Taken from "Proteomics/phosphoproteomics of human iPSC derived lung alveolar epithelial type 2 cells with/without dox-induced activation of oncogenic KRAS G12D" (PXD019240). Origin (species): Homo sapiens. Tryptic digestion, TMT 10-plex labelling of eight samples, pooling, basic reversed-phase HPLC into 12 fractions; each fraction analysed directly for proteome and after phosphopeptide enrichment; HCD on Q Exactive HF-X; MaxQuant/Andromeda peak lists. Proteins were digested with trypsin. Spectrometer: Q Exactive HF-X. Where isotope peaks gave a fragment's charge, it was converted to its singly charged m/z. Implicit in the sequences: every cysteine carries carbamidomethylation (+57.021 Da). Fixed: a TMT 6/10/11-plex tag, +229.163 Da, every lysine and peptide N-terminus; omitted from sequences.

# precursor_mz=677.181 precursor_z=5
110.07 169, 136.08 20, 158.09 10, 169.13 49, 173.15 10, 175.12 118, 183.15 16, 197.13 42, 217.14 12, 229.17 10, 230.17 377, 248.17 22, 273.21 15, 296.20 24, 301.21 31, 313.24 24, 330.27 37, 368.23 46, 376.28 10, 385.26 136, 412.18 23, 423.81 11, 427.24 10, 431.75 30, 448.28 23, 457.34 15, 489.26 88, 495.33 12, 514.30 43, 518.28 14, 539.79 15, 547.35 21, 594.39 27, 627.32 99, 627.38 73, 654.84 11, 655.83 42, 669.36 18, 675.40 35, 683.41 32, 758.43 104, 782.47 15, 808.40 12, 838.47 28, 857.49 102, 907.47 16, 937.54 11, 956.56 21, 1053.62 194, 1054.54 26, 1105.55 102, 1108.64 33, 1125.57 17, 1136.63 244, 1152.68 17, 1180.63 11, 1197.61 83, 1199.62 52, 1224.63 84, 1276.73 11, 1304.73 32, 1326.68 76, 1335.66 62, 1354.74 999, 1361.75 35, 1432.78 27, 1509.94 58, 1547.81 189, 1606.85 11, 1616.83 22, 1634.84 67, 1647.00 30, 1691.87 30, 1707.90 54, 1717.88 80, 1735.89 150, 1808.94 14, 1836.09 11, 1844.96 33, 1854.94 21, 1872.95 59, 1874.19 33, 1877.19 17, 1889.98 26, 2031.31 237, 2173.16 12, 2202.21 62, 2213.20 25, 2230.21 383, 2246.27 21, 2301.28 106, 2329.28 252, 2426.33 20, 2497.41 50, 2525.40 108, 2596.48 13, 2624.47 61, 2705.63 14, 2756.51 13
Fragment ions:
175.12 → y1
385.26 → y3
514.30 → y4
627.38 → y5
758.43 → y6
857.49 → y7
956.56 → y8
1053.62 → y9
1152.68 → y10
1509.94 → y11
1647.00 → y12
2246.27 → y19
518.28 → b4
1136.63 → b8
1304.73 → b10
1361.75 → b11
1432.78 → b12
1547.81 → b13
1634.84 → b14
1735.89 → b15
1872.95 → b16
2230.21 → b17
2329.28 → b18
2426.33 → b19
2525.40 → b20
2624.47 → b21
158.09 → y1-NH3
368.23 → y3-NH3
1616.83 → b14-H2O
1717.88 → b15-H2O
1854.94 → b16-H2O
2213.20 → b17-NH3
1108.64 → a8
1276.73 → a10
1606.85 → a14
1707.90 → a15
1844.96 → a16
2202.21 → a17
2301.28 → a18
2497.41 → a20
2596.48 → a21
169.13 → internal VP-CO
197.13 → internal VP
296.20 → internal VPV
412.18 → internal PAGAD
427.24 → internal PVVM
457.34 → internal KV
495.33 → internal HK
594.39 → internal HKV
669.36 → internal PVVMLE
683.41 → internal STHK
110.07 → immonium H
230.17 → tag ion
Suggested sequence: GSSGSSSKPAGADSTHKVPVVMLEPIR
Confidence: 0.99
Other candidates: none
Mods: only the fixed ones
Chemical formula: C138[13C]12H252N37[15N]3O45S
Theoretical neutral mass: 3380.8695 Da
Share of listed intensity explained: 60%
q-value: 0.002
From protein: Transcription intermediary factor 1-alpha (TRIM24, O15164)
Position in protein: 695-721
Species: Homo sapiens
Neutral mass: 3380.869 Da